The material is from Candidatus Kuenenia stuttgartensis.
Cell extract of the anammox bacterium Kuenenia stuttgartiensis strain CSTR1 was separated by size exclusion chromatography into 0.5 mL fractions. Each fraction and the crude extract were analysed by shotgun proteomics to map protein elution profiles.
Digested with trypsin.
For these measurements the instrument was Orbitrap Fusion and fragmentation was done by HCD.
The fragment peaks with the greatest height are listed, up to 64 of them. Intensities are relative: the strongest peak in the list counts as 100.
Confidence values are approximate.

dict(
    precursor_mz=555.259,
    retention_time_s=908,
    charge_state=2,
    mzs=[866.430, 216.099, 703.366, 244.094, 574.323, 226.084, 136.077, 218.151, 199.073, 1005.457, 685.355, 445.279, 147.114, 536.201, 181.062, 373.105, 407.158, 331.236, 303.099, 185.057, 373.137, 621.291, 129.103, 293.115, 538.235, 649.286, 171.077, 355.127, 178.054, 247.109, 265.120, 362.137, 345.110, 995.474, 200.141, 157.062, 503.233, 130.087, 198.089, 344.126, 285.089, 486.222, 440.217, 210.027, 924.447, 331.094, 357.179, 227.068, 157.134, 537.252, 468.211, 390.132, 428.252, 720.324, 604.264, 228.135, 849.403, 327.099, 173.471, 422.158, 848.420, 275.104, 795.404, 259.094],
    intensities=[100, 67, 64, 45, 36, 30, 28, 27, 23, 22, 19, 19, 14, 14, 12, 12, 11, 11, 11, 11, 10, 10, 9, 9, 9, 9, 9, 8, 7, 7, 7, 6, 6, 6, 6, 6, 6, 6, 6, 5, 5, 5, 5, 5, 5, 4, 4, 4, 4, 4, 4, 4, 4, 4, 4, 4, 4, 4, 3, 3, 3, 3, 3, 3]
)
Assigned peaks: 147.11 is y1 +K; 218.15 is y2 +A; 331.24 is y3 +I; 445.28 is y4 +N; 574.32 is y5 +E; 703.37 is y6 +E; 866.43 is y7 +Y; 995.47 is y8 +E; 244.09 is b2 +NE; 407.16 is b3 +Y; 536.20 is b4 +E; 129.10 is y1-H2O; 130.09 is y1-NH3; 200.14 is y2-H2O; 428.25 is y4-NH3; 685.36 is y6-H2O; 848.42 is y7-H2O; 849.40 is y7-NH3; 226.08 is b2-H2O; 227.07 is b2-NH3; 390.13 is b3-NH3; 216.10 is a2; 228.14 is internal-NI; 259.09 is internal-EE; 265.12 is internal-EY-CO; 275.10 is internal-EY-H2O; 293.12 is internal-EY; 355.13 is internal-EEN-H2O; 357.18 is internal-ENI; 373.14 is internal-EEN; 422.16 is internal-EYE; 486.22 is internal-EENI; 136.08 is Y immonium
Best match: NEYEENIAK, confident
Mods: none; Molecular formula: C47H72N12O19; Theoretical neutral mass: 1108.5037 Da; Intensity explained: 72%; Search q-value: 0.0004; Order not shown by the fragments: none